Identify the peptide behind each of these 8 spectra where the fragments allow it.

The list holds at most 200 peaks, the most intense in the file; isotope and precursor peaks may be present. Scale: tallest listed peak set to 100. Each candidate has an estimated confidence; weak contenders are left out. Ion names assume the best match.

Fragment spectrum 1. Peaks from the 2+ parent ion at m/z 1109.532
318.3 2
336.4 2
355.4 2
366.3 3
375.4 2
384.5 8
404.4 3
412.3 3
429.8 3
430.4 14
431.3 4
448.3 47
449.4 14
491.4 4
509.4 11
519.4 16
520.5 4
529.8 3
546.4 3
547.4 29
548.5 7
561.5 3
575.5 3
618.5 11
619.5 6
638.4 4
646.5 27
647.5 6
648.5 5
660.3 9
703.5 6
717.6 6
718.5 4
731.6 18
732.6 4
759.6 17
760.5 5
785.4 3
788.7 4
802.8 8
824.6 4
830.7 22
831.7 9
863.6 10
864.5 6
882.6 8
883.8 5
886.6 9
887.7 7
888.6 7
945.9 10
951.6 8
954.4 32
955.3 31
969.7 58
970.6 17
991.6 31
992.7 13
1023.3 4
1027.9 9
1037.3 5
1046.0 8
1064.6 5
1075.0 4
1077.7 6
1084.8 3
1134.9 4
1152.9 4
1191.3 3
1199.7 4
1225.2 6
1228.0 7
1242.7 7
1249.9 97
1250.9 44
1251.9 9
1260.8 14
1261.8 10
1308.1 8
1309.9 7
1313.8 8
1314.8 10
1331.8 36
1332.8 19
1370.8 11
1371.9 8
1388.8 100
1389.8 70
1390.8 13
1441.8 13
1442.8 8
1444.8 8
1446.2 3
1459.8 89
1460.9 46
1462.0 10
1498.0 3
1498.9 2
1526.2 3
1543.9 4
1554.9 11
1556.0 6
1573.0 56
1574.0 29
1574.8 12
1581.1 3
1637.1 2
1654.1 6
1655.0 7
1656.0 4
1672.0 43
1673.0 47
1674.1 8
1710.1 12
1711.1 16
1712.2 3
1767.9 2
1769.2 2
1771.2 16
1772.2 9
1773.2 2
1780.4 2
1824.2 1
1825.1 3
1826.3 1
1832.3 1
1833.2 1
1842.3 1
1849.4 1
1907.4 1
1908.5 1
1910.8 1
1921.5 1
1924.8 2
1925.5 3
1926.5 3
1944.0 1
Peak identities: b3-H2O 430.4, b3 448.3, b3 isotope 449.4, y5-H2O 491.4, y5 509.4, a4 519.4, b4 547.4, b4 isotope 548.5, a5 618.5, y6 638.4, b5 646.5, b5 isotope 647.5, a6 731.6, b6 759.6, b6 isotope 760.5, y7 785.4, b7 830.7, b7 isotope 831.7, y8 882.6, y8 isotope 883.8, b8 887.7, y18-H2O++ 945.9, y9-H2O 951.6, y9 969.7, y9 isotope 970.6, a10 1084.8, b11 1249.9, b11 isotope 1250.9, y12-H2O 1313.8, y12-NH3 1314.8, y12 1331.8, y12 isotope 1332.8, y13-H2O 1370.8, y13-H2O isotope 1371.9, y13 1388.8, y13 isotope 1389.8, y14-H2O 1441.8, y14 1459.8, y14 isotope 1460.9, y15-H2O 1554.9, y15 1573.0, y15 isotope 1574.0, b14 1581.1, y16 1672.0, y16 isotope 1673.0, b15 1710.1, y17 1771.2, y17 isotope 1772.2
Interpretation: YFHVVIAGPQDSPFEGGTFK plus a sodium ion in place of a proton (+21.982 Da), site not determined
Certainty: highly likely, 90%

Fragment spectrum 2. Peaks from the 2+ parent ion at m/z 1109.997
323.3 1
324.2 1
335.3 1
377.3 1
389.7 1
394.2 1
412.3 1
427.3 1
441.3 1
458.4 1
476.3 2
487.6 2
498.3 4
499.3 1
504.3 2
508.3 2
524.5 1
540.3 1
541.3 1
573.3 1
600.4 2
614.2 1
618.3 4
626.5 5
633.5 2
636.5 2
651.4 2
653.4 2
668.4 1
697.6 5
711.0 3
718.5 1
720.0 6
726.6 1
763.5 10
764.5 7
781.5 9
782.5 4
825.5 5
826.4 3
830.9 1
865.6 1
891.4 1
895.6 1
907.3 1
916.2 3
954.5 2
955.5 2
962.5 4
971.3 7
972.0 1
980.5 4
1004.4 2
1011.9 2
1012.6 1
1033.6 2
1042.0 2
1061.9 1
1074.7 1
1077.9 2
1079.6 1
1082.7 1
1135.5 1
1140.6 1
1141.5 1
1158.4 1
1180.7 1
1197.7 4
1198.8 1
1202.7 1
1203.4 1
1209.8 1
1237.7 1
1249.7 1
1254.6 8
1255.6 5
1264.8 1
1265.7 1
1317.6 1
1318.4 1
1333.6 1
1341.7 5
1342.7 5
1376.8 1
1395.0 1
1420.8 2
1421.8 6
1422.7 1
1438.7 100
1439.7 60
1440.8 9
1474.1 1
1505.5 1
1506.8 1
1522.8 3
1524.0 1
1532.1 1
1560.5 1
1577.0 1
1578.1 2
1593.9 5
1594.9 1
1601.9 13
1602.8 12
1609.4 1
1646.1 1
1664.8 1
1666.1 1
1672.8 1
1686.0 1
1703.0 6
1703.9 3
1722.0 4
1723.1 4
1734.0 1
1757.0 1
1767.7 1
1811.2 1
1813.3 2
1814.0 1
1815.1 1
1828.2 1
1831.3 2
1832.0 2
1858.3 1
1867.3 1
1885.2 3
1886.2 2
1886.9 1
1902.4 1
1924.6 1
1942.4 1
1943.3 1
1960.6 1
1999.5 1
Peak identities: y3 498.3, y3 isotope 499.3, y4 626.5, y5 697.6, y12-H2O++ 711.0, y12++ 720.0, b6-H2O 763.5, b6 781.5, b6 isotope 782.5, y6 825.5, y6 isotope 826.4, y15++ 916.2, y7 954.5, y7 isotope 955.5, y9 1197.7, y9 isotope 1198.8, y10 1254.6, y10 isotope 1255.6, y11 1341.7, y11 isotope 1342.7, y12-H2O 1420.8, y12-NH3 1421.8, y12-NH3 isotope 1422.7, y12 1438.7, y12 isotope 1439.7, b13 1522.8, b13 isotope 1524.0, b14 1593.9, b14 isotope 1594.9, y13 1601.9, y13 isotope 1602.8, y14 1703.0, b15 1722.0, b15 isotope 1723.1, b16 1885.2, b16 isotope 1886.2
Interpretation: FIQQTYPSGGE[Carbamidomethyl]EQAQYC[Carbamidomethyl]R
Certainty: about even, 55%
Runners-up: FIQQTYPSGGEE[Carbamidomethyl]QAQYC[Carbamidomethyl]R, less likely, 20%
Localization is not certain.

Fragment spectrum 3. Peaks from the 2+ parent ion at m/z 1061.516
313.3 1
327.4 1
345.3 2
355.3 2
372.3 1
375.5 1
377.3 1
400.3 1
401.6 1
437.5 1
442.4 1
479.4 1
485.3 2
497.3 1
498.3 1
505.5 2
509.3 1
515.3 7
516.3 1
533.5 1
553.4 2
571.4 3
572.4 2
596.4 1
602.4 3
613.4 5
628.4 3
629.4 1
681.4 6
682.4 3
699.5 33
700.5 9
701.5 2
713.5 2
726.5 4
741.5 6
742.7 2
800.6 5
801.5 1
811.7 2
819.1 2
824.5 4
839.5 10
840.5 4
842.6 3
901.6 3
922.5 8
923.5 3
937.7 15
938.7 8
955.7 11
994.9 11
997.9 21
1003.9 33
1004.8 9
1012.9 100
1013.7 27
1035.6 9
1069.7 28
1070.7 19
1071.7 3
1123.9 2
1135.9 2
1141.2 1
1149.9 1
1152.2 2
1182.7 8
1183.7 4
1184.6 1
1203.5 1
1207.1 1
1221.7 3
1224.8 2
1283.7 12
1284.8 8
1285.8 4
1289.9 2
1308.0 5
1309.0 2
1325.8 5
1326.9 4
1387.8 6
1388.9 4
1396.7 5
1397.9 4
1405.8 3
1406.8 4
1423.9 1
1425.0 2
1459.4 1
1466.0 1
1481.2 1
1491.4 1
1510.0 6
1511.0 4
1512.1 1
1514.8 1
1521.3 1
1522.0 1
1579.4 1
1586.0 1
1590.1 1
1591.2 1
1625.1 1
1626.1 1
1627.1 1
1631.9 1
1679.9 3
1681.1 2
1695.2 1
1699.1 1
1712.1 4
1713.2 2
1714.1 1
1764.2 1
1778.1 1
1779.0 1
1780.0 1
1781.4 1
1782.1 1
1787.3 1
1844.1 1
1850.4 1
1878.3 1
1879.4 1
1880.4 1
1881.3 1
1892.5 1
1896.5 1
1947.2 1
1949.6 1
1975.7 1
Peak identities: b3-H3PO4 313.3, b4-H3PO4 400.3, b5-H3PO4 515.3, b5-H3PO4 isotope 516.3, y5 602.4, b5 613.4, b6-H3PO4 628.4, b6-H3PO4 isotope 629.4, y6-H2O 681.4, y6 699.5, y6 isotope 700.5, b6 726.5, b7-H3PO4 741.5, b7-H3PO4 isotope 742.7, y7 800.6, y7 isotope 801.5, b7 839.5, b7 isotope 840.5, b8-H3PO4 842.6, y8 901.6, b8-H2O 922.5, b9-H3PO4 955.7, parent-H3PO4++ 1012.9, b9-H2O 1035.6, y10 1069.7, y10 isotope 1070.7, b11-H3PO4 1123.9, y11 1182.7, y11 isotope 1183.7, b11 1221.7, b12-H3PO4 1224.8, y12 1283.7, y12 isotope 1284.8, b13-H3PO4 1325.8, b13-H3PO4 isotope 1326.9, b13-H2O 1405.8, b13-NH3 1406.8, y14 1510.0, y14 isotope 1511.0, b16-H3PO4 1679.9, b16-H3PO4 isotope 1681.1, y16 1712.1, y16 isotope 1713.2
Interpretation: RSS[Phospho]SDLITLPATTPPC[Carbamidomethyl]PTK
Certainty: about even, 45%
Runners-up: RS[Phospho]SSDLITLPATTPPC[Carbamidomethyl]PTK, about even, 40%; RSSS[Phospho]DLITLPATTPPC[Carbamidomethyl]PTK, less likely, 15%
Localization is not certain.

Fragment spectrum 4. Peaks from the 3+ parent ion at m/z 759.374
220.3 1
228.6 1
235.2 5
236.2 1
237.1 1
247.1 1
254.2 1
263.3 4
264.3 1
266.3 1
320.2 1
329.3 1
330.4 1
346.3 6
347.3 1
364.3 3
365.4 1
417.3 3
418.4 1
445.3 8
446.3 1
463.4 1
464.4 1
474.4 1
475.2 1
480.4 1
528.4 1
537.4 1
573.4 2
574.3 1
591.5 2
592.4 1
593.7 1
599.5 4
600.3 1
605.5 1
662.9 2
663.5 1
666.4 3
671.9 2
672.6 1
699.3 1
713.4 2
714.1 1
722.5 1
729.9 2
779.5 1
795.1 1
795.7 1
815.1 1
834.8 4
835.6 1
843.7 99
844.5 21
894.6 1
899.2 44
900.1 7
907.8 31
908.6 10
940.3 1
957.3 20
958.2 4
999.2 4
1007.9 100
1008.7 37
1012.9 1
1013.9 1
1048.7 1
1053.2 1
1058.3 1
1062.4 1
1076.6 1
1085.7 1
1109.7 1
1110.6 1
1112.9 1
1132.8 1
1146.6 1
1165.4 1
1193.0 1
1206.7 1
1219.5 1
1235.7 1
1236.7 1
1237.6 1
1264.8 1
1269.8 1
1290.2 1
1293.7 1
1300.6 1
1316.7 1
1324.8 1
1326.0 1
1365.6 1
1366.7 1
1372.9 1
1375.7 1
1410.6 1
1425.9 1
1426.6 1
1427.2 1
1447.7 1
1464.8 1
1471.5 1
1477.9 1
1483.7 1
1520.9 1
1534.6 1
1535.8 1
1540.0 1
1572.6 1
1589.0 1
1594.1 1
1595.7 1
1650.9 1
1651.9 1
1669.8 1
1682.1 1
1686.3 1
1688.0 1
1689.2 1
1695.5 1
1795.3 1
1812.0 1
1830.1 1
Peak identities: a2 235.2, b2 263.3, b3-H2O 346.3, b3 364.3, b4-H2O 445.3, b4-H2O isotope 446.3, b5-H2O 573.4, b5-H2O isotope 574.3, b5 591.5, b5 isotope 592.4, y15-H2O+++ 599.5, y11++ 662.9, y12++ 713.4, y14++ 843.7, b15++ 899.2, y15++ 907.8, y16++ 957.3, y17++ 1007.9
Interpretation: YVTVQPYTSQSKD[Carbamidomethyl]EIGFEK
Certainty: about even, 45%
Runners-up: YVTVQPYTSQSKDE[Carbamidomethyl]IGFEK, less likely, 15%; YVTVQPYTSQSK[Carbamidomethyl]DEIGFEK, less likely, 10%
Localization is not certain.

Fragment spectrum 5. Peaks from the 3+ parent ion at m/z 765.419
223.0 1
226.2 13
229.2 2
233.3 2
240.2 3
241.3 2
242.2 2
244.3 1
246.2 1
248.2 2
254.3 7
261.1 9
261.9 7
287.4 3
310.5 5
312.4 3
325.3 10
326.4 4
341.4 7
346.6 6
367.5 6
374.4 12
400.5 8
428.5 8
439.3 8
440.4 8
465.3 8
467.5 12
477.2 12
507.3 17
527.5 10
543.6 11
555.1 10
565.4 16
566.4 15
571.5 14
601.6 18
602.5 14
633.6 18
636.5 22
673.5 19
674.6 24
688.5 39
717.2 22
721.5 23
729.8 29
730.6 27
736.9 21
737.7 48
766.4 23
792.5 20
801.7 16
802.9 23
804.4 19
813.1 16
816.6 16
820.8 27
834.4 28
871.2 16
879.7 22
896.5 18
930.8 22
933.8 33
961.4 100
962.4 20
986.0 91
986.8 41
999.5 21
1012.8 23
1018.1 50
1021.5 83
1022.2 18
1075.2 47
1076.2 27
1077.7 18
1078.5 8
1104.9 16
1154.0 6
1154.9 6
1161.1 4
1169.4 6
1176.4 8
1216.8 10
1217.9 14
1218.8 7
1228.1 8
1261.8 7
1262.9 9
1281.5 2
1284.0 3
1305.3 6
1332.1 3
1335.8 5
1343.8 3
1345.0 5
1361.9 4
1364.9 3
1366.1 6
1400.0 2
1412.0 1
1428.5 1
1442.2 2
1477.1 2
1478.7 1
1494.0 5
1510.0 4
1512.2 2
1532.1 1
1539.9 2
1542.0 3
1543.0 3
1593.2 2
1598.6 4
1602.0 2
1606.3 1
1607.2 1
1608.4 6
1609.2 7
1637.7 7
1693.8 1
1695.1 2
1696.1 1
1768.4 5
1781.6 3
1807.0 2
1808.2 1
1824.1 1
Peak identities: b2 254.3, y2 261.1, b3 325.3, y3 374.4, y5 601.6, y6 688.5, y13++ 737.7, y7 801.7, b15++ 804.4, b8 820.8, y8 930.8, b9 933.8, b18++ 961.4, y18++ 986.0, y19++ 1021.5, y9 1077.7, b11 1104.9, b12 1217.9, b12 isotope 1218.8, y12 1361.9, b13 1364.9, b14 1494.0
Interpretation: [Delta:H(2)C(2)]-NLAGPVEIIGNIM[Oxidation]EISNLLNK
Certainty: highly likely, 85%

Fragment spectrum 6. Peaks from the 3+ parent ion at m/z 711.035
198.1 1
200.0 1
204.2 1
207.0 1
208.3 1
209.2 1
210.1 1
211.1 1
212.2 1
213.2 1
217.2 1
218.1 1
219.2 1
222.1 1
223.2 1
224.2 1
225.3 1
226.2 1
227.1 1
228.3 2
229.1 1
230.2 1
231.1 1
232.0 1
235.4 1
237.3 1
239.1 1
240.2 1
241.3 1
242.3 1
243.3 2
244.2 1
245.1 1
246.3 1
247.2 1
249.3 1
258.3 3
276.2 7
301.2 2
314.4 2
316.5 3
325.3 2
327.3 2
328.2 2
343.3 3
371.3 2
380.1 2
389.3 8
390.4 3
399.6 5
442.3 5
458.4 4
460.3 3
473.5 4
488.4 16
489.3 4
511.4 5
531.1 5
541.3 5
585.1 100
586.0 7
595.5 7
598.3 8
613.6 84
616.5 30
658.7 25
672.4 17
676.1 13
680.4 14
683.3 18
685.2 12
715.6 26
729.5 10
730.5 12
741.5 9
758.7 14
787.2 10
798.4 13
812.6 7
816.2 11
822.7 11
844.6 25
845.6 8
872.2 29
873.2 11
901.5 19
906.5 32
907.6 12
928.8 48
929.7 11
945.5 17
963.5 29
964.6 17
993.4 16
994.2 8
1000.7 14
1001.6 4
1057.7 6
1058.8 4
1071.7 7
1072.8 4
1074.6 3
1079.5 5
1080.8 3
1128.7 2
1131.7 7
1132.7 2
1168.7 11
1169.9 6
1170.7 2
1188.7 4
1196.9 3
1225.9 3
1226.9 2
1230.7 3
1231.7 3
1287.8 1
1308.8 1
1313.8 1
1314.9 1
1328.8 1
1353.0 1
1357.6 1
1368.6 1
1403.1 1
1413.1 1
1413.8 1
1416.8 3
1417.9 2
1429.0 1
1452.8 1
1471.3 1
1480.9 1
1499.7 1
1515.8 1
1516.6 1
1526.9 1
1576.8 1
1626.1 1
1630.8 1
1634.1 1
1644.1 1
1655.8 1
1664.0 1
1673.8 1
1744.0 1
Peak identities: y2-H2O 258.3, y2 276.2, b3 343.3, y3-H2O 371.3, y3 389.3, y4 488.4, y4 isotope 489.3, b5-H2O 541.3, y11++ 613.6, y5 616.5, b6 672.4, y6 715.6, y13++ 730.5, b7-H2O 741.5, b14++ 758.7, y14++ 787.2, b15++ 822.7, b16++ 872.2, y7 901.5, b8 906.5, b8 isotope 907.6, b17++ 928.8, b18++ 993.4, y8 1000.7, y8 isotope 1001.6, y9 1057.7, y9 isotope 1058.8, b10 1074.6, y10 1128.7, b11 1131.7, b11 isotope 1132.7, y11 1225.9, y11 isotope 1226.9, b12 1230.7, b12 isotope 1231.7, b13 1416.8, b13 isotope 1417.9
Interpretation: VQDSEISFPAGVE[Carbamidomethyl]VQVLEK
Certainty: less likely, 20%
Runners-up: VQDSE[Carbamidomethyl]ISFPAGVEVQVLEK, less likely, 10%
Localization is not certain.

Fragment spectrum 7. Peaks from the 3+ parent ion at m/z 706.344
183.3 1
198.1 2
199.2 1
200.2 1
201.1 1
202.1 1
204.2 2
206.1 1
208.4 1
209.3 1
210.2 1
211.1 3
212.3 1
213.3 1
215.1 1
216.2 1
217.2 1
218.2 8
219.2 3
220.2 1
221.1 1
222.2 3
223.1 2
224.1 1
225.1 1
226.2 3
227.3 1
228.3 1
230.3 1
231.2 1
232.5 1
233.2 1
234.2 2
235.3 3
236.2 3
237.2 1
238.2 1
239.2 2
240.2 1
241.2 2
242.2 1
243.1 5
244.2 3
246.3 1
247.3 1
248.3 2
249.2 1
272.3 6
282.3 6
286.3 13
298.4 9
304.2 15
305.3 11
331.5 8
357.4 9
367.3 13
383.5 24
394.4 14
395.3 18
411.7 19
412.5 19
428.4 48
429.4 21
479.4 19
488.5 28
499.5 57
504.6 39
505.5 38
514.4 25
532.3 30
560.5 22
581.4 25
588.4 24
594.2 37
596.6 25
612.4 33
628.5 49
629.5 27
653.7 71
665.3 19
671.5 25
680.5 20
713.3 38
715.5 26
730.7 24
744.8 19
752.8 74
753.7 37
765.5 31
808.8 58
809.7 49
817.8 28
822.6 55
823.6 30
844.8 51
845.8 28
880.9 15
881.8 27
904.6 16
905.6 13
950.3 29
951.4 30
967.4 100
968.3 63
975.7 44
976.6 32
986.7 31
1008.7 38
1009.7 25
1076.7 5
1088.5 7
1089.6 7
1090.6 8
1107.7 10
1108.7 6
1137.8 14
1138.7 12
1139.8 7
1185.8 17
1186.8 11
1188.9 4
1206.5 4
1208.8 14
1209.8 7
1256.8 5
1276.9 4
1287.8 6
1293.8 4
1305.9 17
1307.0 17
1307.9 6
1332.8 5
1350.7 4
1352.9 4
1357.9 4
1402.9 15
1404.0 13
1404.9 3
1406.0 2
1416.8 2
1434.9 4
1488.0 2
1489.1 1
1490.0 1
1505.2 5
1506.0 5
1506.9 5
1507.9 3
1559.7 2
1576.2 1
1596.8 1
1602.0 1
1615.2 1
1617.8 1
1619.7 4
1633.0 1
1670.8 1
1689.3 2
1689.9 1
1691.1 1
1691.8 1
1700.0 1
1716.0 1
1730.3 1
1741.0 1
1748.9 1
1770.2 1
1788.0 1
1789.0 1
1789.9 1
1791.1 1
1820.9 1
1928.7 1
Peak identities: y2 218.2, b4 357.4, y7++ 383.5, y4 428.4, y5 499.5, y10++ 504.6, y11-H2O++ 560.5, y6 628.5, y13++ 653.7, b7 715.5, y15++ 752.8, y7 765.5, y8 822.6, y8 isotope 823.6, y17++ 880.9, y19++ 967.4, y10 1008.7, y10 isotope 1009.7, y11 1137.8, y11 isotope 1138.7, y12 1208.8, y12 isotope 1209.8, y13-H2O 1287.8, y14 1402.9, y14 isotope 1404.0
Interpretation: [Delta:H(2)C(2)]-ASGDKETPPAEGEGHEAPIAK
Certainty: highly likely, 85%

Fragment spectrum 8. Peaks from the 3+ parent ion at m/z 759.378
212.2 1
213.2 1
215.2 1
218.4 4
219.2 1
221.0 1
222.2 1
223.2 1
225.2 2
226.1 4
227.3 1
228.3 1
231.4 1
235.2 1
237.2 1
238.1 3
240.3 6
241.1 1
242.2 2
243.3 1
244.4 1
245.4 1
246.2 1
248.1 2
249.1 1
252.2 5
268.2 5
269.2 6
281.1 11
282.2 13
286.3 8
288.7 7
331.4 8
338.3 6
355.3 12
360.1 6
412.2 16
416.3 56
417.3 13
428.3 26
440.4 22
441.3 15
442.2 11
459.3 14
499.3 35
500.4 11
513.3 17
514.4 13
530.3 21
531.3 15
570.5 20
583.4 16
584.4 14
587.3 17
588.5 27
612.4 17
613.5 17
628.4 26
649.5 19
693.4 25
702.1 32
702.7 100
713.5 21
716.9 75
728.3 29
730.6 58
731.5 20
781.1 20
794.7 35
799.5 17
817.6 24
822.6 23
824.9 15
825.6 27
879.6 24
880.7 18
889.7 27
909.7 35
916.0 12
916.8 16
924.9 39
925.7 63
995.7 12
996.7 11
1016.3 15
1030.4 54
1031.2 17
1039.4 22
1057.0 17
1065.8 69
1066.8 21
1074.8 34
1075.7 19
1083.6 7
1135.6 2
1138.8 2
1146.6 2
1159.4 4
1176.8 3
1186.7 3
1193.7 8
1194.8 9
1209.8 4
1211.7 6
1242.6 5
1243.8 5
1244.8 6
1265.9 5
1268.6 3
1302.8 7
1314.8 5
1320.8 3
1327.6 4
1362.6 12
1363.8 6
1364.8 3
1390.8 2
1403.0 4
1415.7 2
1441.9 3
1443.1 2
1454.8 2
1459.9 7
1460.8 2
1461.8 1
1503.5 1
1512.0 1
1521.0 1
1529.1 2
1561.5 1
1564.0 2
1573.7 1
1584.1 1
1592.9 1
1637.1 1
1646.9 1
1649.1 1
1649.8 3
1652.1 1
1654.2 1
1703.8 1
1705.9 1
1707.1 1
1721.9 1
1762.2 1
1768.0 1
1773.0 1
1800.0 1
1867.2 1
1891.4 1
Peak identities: y2 218.4, b3-H2O 269.2, y3 331.4, y4 428.3, y8++ 440.4, b5 459.3, y5 499.3, y5 isotope 500.4, b6 587.3, y6 628.4, b19+++ 649.5, y20+++ 693.4, y21+++ 716.9, b15++ 728.3, y14++ 730.6, y15++ 781.1, b8-H2O 799.5, b8 817.6, y7 822.6, b16++ 824.9, y8 879.6, b17++ 889.7, y17++ 909.7, b18-H2O++ 916.0, b18++ 924.9, y19++ 995.7, b20++ 1030.4, y20++ 1039.4, b21++ or y10 1065.8, y21++ 1074.8, b12-H2O 1193.7, y11 1194.8, b12 1211.7, b13 1268.6, y13 1362.6, y13 isotope 1363.8, y14-H2O 1441.9, y14 1459.9, y14 isotope 1460.8
Interpretation: KASGDKETPPAEGEGH[Carbamidomethyl]EAPIAK
Certainty: highly likely, 85%

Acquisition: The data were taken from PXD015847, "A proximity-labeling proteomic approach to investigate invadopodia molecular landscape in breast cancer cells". Taxonomy: Homo sapiens. Peptides were produced with trypsin as the protease. The mass spectrometer used for acquisition was LTQ Orbitrap Velos. Fragments were measured at unit resolution, so match them within 0.5 m/z.